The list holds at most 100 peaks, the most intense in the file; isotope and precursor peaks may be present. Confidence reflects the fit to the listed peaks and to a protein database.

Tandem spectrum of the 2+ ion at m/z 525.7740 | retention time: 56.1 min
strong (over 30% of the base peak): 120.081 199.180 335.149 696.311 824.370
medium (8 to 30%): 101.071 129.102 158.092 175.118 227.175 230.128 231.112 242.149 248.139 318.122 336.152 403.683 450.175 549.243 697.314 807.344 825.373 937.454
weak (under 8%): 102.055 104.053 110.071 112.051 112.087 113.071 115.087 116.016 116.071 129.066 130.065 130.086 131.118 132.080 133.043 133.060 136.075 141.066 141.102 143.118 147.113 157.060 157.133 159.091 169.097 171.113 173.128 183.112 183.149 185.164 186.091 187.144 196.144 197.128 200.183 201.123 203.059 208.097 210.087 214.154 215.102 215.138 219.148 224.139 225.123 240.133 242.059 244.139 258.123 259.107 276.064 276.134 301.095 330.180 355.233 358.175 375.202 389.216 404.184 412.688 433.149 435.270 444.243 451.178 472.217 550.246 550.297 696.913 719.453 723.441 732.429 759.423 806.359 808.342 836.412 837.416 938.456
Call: ILQFVDC(cam)R - near certain, 99%
Error: +0.6 ppm; Matched intensity: 69%; Bonds covered: 7 of 7; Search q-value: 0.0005; Protein: C6 domain-containing protein (Bm4911, A0A4E9ESI5); Organism: Brugia malayi
Peaks accounted for: Q immonium 101.071; R-NH3 immonium 112.087; F immonium 120.081; C(cam) immonium 133.043; y1-NH3 158.092; y1 175.118; a2 199.180; a2 M+1 200.183; internal LQ-CO 214.154; internal VD 215.102; b2 227.175; internal LQ 242.149; internal QF-CO 248.139; internal DC(cam) 276.064; internal QF 276.134; y2-NH3 318.122; y2 335.149; y2 M+1 336.152; b3 355.233; internal QFV 375.202; internal LQF 389.216; y6-H2O++ 403.683; y6-H2O++ M+1 404.184; y6++ 412.688; y3-NH3 433.149; y3 450.175; y3 M+1 451.178; y4 549.243; y4 M+1 550.246; y5 696.311; y5 M+1 697.314; y6-H2O 806.359; y6-NH3 807.344; y6-NH3 M+1 808.342; y6 824.370; y6 M+1 825.373; y7 937.454; y7 M+1 938.456

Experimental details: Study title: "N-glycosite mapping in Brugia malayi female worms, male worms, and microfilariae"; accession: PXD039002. The biological material was derived from Brugia malayi. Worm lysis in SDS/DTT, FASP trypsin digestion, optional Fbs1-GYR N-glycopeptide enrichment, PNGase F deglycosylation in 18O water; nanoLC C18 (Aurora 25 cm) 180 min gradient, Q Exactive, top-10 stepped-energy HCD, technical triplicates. Experimental condition: material: microfilariae; time: microfilariae; treatment: PNGase F deglycosylation in 18O water; extract: total tryptic peptides (no enrichment). The sample was digested using trypsin. The measurements used Q Exactive as the mass spectrometer and HCD for fragmentation.